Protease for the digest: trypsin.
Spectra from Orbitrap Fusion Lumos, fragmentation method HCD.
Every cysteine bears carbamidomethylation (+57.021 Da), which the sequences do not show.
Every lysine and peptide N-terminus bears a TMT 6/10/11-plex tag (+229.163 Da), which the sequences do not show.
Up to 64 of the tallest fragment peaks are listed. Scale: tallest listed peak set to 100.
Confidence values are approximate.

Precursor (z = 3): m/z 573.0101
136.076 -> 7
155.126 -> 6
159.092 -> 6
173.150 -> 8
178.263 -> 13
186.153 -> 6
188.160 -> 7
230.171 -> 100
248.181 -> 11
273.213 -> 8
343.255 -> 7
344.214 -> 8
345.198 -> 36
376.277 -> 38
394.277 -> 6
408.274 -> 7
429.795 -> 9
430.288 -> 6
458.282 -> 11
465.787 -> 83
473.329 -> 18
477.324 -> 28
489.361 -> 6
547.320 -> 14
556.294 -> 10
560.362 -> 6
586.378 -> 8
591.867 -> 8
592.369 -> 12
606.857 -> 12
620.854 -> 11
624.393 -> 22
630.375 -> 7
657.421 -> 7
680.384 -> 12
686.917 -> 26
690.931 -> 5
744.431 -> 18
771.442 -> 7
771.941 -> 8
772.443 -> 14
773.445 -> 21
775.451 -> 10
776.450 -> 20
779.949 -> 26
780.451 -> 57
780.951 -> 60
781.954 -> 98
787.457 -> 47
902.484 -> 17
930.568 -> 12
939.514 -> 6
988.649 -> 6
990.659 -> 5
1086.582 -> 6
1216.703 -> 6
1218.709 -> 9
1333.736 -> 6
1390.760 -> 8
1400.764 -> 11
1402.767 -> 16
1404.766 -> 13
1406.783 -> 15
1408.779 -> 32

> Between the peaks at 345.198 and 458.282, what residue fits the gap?
Subtraction gives 113.084, which matches the residue mass of leucine or isoleucine (L/I) (113.084).

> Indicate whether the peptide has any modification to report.
None.

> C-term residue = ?
K, lysine.

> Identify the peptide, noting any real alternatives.
DLKDYFTK
Est. probability: 99%

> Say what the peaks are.
136.076  imm Y
230.171  intact tag
345.198  b1+
376.277  y1+
408.274  b3++
430.288  a2+
458.282  b2+
465.787  b4++
477.324  y2+
547.320  b5++
586.378  internal LKD
620.854  b6++
624.393  y3+
630.375  y6++
686.917  y7++
787.457  y4+
902.484  y5+
930.568  b4+

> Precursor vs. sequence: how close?
Compared with the calculated m/z (573.0095), the error amounts to +1.1 ppm.

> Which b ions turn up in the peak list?
b1, b2, b3, b4, b5 and b6.